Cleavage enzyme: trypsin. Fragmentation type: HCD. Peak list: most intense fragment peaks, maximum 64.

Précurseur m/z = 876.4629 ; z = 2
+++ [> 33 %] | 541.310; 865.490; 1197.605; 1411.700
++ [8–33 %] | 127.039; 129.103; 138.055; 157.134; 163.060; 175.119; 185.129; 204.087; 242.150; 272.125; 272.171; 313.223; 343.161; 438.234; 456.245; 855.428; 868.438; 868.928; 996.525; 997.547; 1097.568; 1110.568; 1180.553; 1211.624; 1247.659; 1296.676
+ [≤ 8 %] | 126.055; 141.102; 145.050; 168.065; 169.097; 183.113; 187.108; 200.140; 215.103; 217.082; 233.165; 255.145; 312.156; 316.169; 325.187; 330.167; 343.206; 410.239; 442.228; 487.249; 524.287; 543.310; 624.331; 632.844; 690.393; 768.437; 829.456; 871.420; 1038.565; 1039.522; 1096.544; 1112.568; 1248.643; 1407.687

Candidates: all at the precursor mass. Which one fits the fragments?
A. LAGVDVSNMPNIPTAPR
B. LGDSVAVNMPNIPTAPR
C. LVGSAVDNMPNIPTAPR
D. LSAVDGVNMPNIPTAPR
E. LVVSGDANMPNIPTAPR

Choose A, LAGVDVSNMPNIPTAPR. Matched b and y ions stand at 14 for A, 9 for B, 9 for C, 9 for D and 9 for E.

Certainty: almost certain
Fragment matches:
internal AP-CO	141.102
a2	157.134
internal AP	169.097
y1	175.119
b2	185.129
internal VS	187.108
internal VD	215.103
b3	242.150
y2-NH3	255.145
internal GVD	272.125
y2	272.171
internal PNI	325.187
internal AGVD	343.161
y3	343.206
b5-H2O	438.234
b5	456.245
y5-NH3	524.287
y5	541.310
b7-H2O	624.331
y7	768.437
y8	865.490
y9	996.525
y10	1110.568
y11	1197.605
y12	1296.676
y13	1411.700